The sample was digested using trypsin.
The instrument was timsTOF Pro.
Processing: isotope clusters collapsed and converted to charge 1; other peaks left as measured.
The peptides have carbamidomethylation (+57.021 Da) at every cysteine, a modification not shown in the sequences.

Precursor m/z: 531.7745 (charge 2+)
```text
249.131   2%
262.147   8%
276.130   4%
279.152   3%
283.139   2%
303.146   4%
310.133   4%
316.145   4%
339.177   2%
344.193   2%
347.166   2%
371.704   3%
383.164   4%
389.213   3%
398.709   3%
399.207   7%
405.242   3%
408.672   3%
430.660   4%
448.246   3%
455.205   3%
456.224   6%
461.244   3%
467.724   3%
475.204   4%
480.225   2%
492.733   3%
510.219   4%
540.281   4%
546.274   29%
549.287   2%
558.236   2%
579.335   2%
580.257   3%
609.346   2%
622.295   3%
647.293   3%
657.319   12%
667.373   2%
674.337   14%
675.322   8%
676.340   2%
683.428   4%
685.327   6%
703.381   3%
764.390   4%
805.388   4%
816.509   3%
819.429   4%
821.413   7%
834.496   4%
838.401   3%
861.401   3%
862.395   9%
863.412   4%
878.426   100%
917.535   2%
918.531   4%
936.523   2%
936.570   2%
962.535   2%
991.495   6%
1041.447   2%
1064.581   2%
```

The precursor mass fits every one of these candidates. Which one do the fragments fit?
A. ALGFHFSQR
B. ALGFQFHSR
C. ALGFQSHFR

B
In terms of matched b and y ions, the counts are 5 for A, 8 for B and 6 for C.

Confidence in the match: 99%
Peak labels:
| m/z | ion |
|---|---|
| 878.426 | y7 |
| 546.274 | y4 |
| 674.337 | y5 |
| 657.319 | y5-NH3 |
| 262.147 | y2 |
| 399.207 | y3 |
| 821.413 | y6 |
| 991.495 | y8 |
| 276.130 | FQ internal |
| 389.213 | b4 |
| 861.401 | y7-NH3 |